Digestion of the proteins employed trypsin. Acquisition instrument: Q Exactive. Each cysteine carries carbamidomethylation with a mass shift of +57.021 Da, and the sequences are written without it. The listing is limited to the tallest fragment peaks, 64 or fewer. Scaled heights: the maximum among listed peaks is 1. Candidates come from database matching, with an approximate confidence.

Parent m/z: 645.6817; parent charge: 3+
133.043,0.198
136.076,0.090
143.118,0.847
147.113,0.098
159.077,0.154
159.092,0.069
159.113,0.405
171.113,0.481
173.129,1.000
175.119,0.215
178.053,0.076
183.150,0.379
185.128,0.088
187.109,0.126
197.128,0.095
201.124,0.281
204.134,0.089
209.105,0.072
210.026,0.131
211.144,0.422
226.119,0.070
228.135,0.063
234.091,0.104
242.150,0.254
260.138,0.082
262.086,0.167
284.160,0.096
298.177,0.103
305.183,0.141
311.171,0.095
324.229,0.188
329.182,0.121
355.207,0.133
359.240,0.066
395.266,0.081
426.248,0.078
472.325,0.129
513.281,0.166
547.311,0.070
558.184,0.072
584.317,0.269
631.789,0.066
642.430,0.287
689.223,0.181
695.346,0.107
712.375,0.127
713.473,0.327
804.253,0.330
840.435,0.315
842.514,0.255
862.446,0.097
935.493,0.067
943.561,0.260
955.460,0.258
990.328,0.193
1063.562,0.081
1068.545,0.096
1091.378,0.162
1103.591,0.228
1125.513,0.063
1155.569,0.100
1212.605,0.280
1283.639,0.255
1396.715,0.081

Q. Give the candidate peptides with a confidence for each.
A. GLASPLLAGSLDGAQASAHAK
How sure: very high

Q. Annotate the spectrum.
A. 143.118 -> a2, 147.113 -> y1, 171.113 -> b2, 201.124 -> y2-NH3, 242.150 -> b3, 298.177 -> internal SPL, 311.171 -> b4-H2O, 324.229 -> internal PLL, 329.182 -> b4, 355.207 -> y3, 395.266 -> internal PLLA, 426.248 -> y4, 513.281 -> y5, 584.317 -> y6, 695.346 -> y7-NH3, 712.375 -> y7, 840.435 -> y9, 955.460 -> y10, 1068.545 -> y11, 1155.569 -> y12, 1212.605 -> y13, 1283.639 -> y14, 1396.715 -> y15

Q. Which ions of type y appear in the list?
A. y1, y3, y4, y5, y6, y7, y9, y10, y11, y12, y13, y14 and y15.

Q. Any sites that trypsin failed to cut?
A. No, none.

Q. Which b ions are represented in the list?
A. b2, b3 and b4.